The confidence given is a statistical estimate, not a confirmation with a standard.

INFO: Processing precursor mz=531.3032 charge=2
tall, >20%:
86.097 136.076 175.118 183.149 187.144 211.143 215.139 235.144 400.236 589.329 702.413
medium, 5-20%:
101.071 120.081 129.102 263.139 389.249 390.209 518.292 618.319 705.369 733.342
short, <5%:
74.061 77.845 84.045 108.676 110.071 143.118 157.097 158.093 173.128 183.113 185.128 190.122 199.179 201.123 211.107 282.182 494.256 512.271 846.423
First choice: YVPLAETIR
Assignment confidence: confident
Modified residues: none
Molecular formula: C49H80N12O14
Calculated monoisotopic mass: 1060.5917 Da
Error: +0.1 ppm
Matched intensity: 72%
Order not shown by the fragments: Y1-V2, T7-I8
Peak annotations: 136.076 -> imm Y, 589.329 -> y5, 235.144 -> a2, 183.149 -> internal PL-CO, 86.097 -> imm L/I, 702.413 -> y6, 400.236 -> y7++, 211.143 -> internal PL, 175.118 -> y1, 263.139 -> b2, 518.292 -> y4, 389.249 -> y3, 282.182 -> internal PLA, 84.045 -> imm E-H2O, 158.093 -> y1-NH3, 74.061 -> imm T, 512.271 -> internal PLAET, 185.128 -> internal LA
Probable co-eluting peptide: TLLDIDNTR/2 at m/z 530.79, with 215.139 -> b2, 390.209 -> y3, 618.319 -> y5, 733.342 -> y6, 846.423 -> y7

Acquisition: Protease for the digest: trypsin. The spectra were recorded on Q Exactive.